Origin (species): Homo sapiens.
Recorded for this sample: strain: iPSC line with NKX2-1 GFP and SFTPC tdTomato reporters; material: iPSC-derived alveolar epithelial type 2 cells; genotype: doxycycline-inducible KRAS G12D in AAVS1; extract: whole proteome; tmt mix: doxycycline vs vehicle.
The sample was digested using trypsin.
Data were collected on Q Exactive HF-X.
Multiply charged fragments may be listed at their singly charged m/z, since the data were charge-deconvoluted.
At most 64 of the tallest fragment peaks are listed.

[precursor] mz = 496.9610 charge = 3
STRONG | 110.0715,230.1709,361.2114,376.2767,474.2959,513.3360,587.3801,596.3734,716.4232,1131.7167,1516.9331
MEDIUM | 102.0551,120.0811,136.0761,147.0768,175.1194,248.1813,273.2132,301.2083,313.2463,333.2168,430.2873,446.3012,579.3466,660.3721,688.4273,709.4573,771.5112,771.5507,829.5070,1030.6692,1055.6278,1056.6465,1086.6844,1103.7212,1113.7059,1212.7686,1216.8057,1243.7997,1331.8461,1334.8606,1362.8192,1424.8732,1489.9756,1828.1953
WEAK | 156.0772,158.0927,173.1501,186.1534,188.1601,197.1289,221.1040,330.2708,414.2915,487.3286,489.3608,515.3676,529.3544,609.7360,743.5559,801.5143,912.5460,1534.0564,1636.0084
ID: [TMT6plex]-MILEIM[Oxidation]HK[TMT6plex] (99%)
Elemental formula: C61[13C]8H119N13[15N]2O16S2; Backbone bonds with an ion: 7 of 7; Species: Homo sapiens; Residues the ladder does not order: none
Explained peaks: intact tag 230.1709; y2 513.3360; y1 376.2767; b4 716.4232; b2 474.2959; b3 587.3801; Imm-H 110.0715; y3-CH4SO 596.3734; b1 361.2114; Imm-E 102.0551; b5 829.5070; a4 688.4273; a2 446.3012; y3 660.3721; y4-CH4SO 709.4573; a1 333.2168; a5 801.5143; b6-CH4SO 912.5460